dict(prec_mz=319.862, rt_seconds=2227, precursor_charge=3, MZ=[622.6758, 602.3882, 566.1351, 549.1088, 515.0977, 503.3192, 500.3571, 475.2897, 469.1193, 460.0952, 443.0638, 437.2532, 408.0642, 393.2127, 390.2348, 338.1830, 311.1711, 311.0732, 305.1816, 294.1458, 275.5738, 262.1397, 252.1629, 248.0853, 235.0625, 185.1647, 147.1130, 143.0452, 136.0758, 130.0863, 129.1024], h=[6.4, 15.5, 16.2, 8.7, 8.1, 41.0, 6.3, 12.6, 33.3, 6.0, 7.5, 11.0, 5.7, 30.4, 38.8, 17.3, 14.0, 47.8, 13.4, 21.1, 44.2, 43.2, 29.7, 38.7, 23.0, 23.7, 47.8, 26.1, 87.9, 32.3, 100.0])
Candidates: {"QNLVIKDK": "high, 99%"}
Modified residues: none | Calculated monoisotopic mass: 956.5655 Da | Intensity explained: 44% | Backbone bonds with an ion: 5 of 7 | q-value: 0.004 | Observed mass: 956.564 Da | Stretches of unproven order: Q1-L3
Fragment annotation: y1 +K 147.11; y2 +D 262.14; y3 +K 390.23; y4 +I 503.32; y4++ 252.16; y5 +V 602.39; y1-H2O 129.10; y1-NH3 130.09; b3-H2O 338.18; b4-H2O 437.25

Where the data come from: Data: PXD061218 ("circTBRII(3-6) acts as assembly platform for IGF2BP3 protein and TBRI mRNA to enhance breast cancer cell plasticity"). This sample is of Homo sapiens origin. Experimental condition: strain: MDA-MB-231; material: cell lysate; extract: RNA pull-down with biotinylated antisense probe, on-bead tryptic digest. The proteins had been digested by trypsin. Instrument used: Orbitrap Exploris 480. Fragmentation used: HCD.